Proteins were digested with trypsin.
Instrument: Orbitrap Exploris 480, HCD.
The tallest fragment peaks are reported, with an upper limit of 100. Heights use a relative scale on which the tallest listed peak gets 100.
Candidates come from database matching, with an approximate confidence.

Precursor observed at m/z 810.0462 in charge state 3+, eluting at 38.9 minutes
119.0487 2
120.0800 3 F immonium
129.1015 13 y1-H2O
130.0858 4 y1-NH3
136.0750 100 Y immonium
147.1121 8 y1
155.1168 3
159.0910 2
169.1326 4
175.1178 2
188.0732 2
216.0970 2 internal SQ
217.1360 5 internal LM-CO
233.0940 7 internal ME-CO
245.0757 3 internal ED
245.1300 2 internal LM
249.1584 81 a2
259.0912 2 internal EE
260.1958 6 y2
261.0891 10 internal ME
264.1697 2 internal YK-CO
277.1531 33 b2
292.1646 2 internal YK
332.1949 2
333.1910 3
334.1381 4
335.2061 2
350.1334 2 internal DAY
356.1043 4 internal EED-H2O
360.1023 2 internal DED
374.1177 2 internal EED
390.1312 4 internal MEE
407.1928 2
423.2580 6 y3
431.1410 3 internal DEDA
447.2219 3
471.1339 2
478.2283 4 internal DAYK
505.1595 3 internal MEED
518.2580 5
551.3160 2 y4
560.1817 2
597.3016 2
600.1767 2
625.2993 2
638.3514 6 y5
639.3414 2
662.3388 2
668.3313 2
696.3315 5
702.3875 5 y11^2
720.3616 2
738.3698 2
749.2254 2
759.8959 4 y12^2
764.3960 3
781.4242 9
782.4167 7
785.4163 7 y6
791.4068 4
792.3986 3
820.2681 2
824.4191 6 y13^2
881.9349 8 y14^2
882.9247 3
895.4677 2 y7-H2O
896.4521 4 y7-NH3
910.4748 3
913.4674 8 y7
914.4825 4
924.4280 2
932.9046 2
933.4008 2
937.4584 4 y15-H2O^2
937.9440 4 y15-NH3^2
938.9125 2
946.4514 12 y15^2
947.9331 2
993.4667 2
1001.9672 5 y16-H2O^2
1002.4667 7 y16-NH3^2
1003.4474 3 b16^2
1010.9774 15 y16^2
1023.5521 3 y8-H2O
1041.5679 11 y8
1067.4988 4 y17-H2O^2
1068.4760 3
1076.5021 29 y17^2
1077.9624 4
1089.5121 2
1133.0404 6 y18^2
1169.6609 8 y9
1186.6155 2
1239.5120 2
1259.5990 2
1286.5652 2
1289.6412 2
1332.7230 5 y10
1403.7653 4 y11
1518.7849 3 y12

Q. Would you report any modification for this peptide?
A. No reportable modification.

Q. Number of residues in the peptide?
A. 19 residues in total.

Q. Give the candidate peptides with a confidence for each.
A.
1. YLMEEDEDAYKKQFSQYIK, 0.99

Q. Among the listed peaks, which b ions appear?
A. b2 and b16.

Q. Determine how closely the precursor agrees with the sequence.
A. Taking 810.0508 as the calculated m/z, the error equals -5.6 ppm.

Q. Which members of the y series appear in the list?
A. y1, y2, y3, y4, y5, y6, y7, y8, y9, y10, y11, y12, y13, y14, y15, y16, y17 and y18.